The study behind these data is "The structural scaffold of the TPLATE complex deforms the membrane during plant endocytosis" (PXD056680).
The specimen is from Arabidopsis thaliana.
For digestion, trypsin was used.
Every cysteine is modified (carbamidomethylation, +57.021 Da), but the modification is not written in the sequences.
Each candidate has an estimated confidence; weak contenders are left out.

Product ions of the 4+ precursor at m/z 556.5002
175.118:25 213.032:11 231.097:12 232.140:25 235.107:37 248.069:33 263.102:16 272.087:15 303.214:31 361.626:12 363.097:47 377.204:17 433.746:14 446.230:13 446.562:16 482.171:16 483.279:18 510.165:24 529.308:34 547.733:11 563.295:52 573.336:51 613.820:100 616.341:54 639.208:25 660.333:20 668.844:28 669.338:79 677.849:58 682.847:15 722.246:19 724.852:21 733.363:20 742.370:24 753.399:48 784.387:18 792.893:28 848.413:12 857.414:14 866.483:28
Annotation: {"y1": 175.118, "y2": 303.214, "y4": 529.308, "y5": 616.341, "y6": 753.399, "y6 2+": 377.204, "y7": 866.483, "y7 2+": 433.746, "y8 2+": 483.279, "y9 2+": 563.295, "y10 2+": 613.820, "y11 2+": 677.849, "y12 2+": 742.370, "y13 2+": 792.893, "y14 2+": 857.414, "b2": 248.069, "b3": 363.097, "b4": 510.165, "b5": 639.208, "y11-H2O 2+": 668.844, "y11-NH3 2+": 669.338, "y12-H2O 2+": 733.363, "y13-NH3 2+": 784.387, "y14-H2O 2+": 848.413, "b6-H2O": 722.246, "a4": 482.171, "internal-ET": 231.097, "internal-DF-CO": 235.107, "internal-DF": 263.102}
Possible identities:
- SCDFETEQTCVLHSPEKR	99%
Elemental formula: C91H143N27O34S2
Precursor error: -0.7 ppm
Share of listed intensity explained: 81%
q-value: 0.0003
Precursor neutral mass: 2221.972 Da
Residues the ladder does not order: S1-C2, P15-E16